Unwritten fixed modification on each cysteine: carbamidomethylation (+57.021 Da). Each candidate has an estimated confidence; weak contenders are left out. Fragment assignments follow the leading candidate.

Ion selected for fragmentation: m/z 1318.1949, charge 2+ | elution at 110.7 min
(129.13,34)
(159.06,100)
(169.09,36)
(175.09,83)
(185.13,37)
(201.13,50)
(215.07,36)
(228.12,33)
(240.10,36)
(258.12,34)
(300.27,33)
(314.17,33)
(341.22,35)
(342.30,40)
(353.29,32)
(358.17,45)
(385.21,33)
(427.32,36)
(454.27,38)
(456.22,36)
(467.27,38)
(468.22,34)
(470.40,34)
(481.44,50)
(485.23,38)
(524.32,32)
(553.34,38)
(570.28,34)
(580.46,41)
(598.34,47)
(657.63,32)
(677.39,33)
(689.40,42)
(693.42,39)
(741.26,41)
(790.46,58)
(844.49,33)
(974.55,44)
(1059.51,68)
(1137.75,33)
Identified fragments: 175.09 (y1), 240.10 (b3-H2O), 258.12 (b3), 467.27 (b6-H2O), 485.23 (b6), 598.34 (b7), 689.40 (y7), 693.42 (b8-H2O), 790.46 (y8), 974.55 (y10), 1137.75 (y11)
Sequence: GSLVGALIVDDDTELYAITSTGGVIR (confidence 0.90)
Modified residues: none
Chemical formula: C115H191N29O41
Precursor mass error: +0.0 ppm
Explained intensity: 30%
Bonds covered: 8 of 25
Organism: Mycolicibacterium smegmatis
Observed mass: 2634.375 Da
Order not fixed by the main ion series: G1-L3, V4-A6, I8-L15, A17-I18, S20-I25

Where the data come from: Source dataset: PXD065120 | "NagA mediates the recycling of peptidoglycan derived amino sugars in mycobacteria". Sample origin: Mycolicibacterium smegmatis. Conditions of this sample: material: whole cells; medium: Middlebrook 7H9; time: mid-exponential phase (OD600 0.8); genotype: wild type. Protease for the digest: trypsin. Instrument: Orbitrap Fusion. Fragment m/z values are accurate only to about 0.5.